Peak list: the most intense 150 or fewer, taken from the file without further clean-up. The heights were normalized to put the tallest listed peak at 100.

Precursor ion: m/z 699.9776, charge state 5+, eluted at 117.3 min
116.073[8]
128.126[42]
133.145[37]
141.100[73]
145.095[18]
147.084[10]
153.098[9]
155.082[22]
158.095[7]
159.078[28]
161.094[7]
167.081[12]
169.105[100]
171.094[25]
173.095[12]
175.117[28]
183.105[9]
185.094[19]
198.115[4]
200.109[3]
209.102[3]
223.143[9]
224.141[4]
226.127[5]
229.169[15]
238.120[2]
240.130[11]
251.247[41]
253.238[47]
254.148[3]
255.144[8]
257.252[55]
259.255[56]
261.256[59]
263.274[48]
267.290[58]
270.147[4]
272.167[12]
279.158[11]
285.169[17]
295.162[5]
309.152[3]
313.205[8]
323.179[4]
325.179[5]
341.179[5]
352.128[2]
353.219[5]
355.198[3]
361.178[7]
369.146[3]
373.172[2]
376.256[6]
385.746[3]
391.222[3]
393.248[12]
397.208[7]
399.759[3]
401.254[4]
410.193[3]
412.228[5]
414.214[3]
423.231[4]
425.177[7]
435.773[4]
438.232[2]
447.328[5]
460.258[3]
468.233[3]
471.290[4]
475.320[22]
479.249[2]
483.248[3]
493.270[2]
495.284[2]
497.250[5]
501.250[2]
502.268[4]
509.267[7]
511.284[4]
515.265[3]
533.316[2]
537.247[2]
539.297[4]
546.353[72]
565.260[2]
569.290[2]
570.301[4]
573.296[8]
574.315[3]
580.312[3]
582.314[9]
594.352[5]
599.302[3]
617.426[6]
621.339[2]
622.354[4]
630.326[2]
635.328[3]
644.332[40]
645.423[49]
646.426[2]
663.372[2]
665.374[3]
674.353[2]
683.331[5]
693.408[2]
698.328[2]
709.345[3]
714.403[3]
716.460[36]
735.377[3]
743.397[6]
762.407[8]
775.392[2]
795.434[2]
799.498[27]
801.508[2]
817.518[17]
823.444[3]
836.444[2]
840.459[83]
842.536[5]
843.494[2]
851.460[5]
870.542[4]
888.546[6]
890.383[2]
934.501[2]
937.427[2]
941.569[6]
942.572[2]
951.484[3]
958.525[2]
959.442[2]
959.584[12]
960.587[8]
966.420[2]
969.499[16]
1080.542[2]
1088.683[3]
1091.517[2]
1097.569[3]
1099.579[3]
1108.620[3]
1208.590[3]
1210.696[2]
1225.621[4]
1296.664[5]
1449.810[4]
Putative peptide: [+304.2071]-AVAVATAAPATPAAISAATTTSAQQEPVAATEPR
Match confidence: 99%
Elemental formula: C144[13C]7H252N40[15N]2O52
Precursor error: -0.7 ppm
Fragment matches: y1 (175.12), y2 (272.17), y4 (502.27), y5 (573.30), y6 (644.33), y7 (743.40), y8 (840.46), y9 (969.50), y10 (1097.57), y11 (1225.62), y12 (1296.66), b1 (376.26), b2 (475.32), b3 (546.35), b4 (645.42), b5 (716.46), b6 (817.52), b7 (888.55), b8 (959.58), y1-17 (158.10), y2-17 (255.14), y8-17 (823.44), y9-18 (951.48), y10-17 (1080.54), y11-17 (1208.59), y13-18^2 (683.33), b6-18 (799.50), b7-18 (870.54), b8-18 (941.57), b11-18 (1210.70), b14-18 (1449.81), a2 (447.33), a4 (617.43), internal-PAT (270.15), internal-TAAP (341.18), internal-PAAI (353.22), internal-AATE (373.17), internal-EPVA (397.21), internal-PATPA (438.23), internal-PAAISA (511.28), internal-PVAATE (569.29), reporter ion (128.13), reporter ion (133.15), b4+i (646.43), b8-18+i (942.57), b8+i (960.59)

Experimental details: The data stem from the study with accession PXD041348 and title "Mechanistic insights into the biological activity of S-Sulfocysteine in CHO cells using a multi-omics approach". The sample was taken from Cricetulus griseus. Sample conditions: run type: fraction series; strain: CHO-K1 GS; material: cells; extract: tryptic peptides, high pH reversed-phase fraction; fraction: fraction 3. Peptides were generated by digestion with trypsin. Data acquired on timsTOF Pro.